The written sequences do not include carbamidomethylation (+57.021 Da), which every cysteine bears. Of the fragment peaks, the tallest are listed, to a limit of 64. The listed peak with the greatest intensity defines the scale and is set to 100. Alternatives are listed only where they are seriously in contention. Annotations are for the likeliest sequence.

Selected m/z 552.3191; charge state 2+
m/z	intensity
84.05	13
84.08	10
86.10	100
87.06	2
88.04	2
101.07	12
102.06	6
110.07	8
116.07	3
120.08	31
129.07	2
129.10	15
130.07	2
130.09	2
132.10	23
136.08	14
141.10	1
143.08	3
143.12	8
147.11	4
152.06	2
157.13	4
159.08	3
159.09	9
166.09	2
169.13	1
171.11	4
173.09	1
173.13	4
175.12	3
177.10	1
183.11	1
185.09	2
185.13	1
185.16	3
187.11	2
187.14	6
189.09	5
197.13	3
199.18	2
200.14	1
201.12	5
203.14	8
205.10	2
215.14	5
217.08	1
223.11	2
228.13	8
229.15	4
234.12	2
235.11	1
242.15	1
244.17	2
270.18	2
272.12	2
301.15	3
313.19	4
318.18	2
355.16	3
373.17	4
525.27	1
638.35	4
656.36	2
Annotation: {"84.05": "Imm-Q-NH3", "86.10": "Imm-L/I", "101.07": "Imm-Q", "132.10": "y1", "185.13": "y2-H2O", "189.09": "b2", "203.14": "y2", "270.18": "internal GLV", "272.12": "b3-H2O", "313.19": "y3-H2O", "373.17": "b4-H2O", "656.36": "b7-H2O"}
Possible identities:
- STTTIGLVQAL (low, 45%)
- anything else (low, 55%)
Measured neutral mass: 1102.624 Da

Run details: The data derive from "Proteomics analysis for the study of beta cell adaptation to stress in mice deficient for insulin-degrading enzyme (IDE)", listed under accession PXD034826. Material from Mus musculus was analysed. The study asks how deficiency of insulin-degrading enzyme (IDE) affects protein homeostasis and the unfolded protein response in pancreatic beta cells. Islets from three IDE knockout and three wild-type non-obese diabetic (NOD) mice were compared by label-free proteomics, each sample injected three times. Proteolytic enzyme: trypsin. Mass spectrometer: timsTOF. Peaks come from MaxQuant's processed lists, in which most multiply charged fragments are given as 1+.